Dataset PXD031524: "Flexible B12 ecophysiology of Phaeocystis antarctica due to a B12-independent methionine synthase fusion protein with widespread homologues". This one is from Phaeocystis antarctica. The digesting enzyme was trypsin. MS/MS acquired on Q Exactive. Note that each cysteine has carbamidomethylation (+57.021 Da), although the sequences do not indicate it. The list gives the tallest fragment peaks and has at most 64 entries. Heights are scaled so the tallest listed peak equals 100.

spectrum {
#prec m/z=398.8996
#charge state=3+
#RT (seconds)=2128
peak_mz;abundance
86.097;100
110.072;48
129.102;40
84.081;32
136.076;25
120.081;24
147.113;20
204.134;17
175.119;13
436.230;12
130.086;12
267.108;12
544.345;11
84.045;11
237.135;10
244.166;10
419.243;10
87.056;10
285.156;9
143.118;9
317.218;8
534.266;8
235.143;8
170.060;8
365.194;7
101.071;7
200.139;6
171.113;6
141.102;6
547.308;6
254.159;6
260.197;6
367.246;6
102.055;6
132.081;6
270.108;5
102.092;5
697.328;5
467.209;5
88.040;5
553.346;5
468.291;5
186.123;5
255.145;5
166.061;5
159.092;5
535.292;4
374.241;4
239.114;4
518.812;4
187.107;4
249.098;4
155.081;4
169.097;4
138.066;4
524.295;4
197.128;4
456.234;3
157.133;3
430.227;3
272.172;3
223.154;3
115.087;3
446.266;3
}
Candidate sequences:
1. VHQAVLTELGK, probability 0.99
Modified residues: none
Chemical formula: C53H91N15O16
Monoisotopic mass: 1193.6768 Da
Precursor mass error: +0.1 ppm
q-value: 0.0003
From protein: peptidylprolyl isomerase (PANT1444_LOCUS20519, A0A7S0I4M1)
Organism: Phaeocystis antarctica
Neutral mass: 1193.677 Da
Order not fixed by the main ion series: V1-H2, V5-L6
Matched peaks:
| m/z | ion |
|---|---|
| 84.045 | immonium E-H2O |
| 84.081 | immonium K-NH3 |
| 86.097 | immonium L/I |
| 101.071 | immonium Q |
| 102.055 | immonium E |
| 110.072 | immonium H |
| 129.102 | y1-H2O |
| 130.086 | y1-NH3 |
| 147.113 | y1 |
| 186.123 | y2-H2O |
| 187.107 | y2-NH3 |
| 204.134 | y2 |
| 237.135 | b2 |
| 317.218 | y3 |
| 365.194 | b3 |
| 436.230 | b4 |
| 446.266 | y4 |
| 547.308 | y5 |